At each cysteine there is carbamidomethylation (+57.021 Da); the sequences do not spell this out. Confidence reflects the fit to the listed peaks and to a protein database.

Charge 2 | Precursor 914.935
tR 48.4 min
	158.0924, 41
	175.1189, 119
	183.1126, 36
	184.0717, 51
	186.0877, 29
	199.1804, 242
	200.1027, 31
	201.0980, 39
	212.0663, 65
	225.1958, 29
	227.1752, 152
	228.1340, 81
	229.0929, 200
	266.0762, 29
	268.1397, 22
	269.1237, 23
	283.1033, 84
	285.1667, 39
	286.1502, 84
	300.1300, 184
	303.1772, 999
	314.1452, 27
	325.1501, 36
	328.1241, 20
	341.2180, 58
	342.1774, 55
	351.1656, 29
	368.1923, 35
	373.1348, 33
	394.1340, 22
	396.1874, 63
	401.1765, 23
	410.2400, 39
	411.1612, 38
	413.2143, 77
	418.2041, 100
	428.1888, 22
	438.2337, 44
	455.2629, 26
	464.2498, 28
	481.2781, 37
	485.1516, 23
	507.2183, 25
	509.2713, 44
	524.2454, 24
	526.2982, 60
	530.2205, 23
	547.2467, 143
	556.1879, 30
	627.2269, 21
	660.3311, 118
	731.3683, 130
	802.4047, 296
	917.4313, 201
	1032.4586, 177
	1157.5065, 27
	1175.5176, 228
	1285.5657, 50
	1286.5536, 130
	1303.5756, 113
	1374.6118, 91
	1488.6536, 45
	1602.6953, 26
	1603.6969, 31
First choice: ILNNAQE[Methyl]DDAAIEDQR
Confidence in the match: 0.90
PTMs: methylation on E7
Chemical formula: C74H121N23O31
Calculated mass: 1827.8599 Da
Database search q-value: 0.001
Source protein: Pyruvate ferredoxin/flavodoxin oxidoreductase family protein (TDE_0665, Q73PY0)
Protein positions: 926-941
Organism: Treponema denticola
Observed mass: 1827.855 Da
Residues whose order the peaks leave open: none
Ions assigned:
* 303.18 = y2
* 802.40 = y7
* 199.18 = a2
* 1175.52 = y10
* 917.43 = y8
* 229.09 = internal NN
* 300.13 = internal NNA
* 1032.46 = y9
* 227.18 = b2
* 547.25 = y4
* 1286.55 = y11-NH3
* 731.37 = y6
* 175.12 = y1
* 660.33 = y5
* 1303.58 = y11
* 418.20 = y3
* 1374.61 = y12
* 286.15 = y2-NH3
* 228.13 = internal LN
* 413.21 = internal LNNA
* 526.30 = b5
* 341.22 = b3
* 342.18 = internal LNN
* 1285.57 = y11-H2O
* 1488.65 = y13
* 438.23 = b4-NH3
* 509.27 = b5-NH3
* 158.09 = y1-NH3
* 285.17 = y2-H2O
* 201.10 = internal NN-CO
* 373.13 = internal EDQ
* 200.10 = internal AQ
* 1603.70 = y14 isotope
* 186.09 = internal NA
* 314.15 = internal NAQ
* 1157.51 = y10-H2O
* 1602.70 = y14
* 455.26 = b4
* 401.18 = y3-NH3
* 530.22 = y4-NH3
* 428.19 = internal NNAQ

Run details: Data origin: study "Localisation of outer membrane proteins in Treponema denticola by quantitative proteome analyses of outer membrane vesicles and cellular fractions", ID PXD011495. Species: Treponema denticola ATCC 35405. Experimental condition: strain: ATCC 35405. Protease: trypsin. Acquisition instrument: Q Exactive.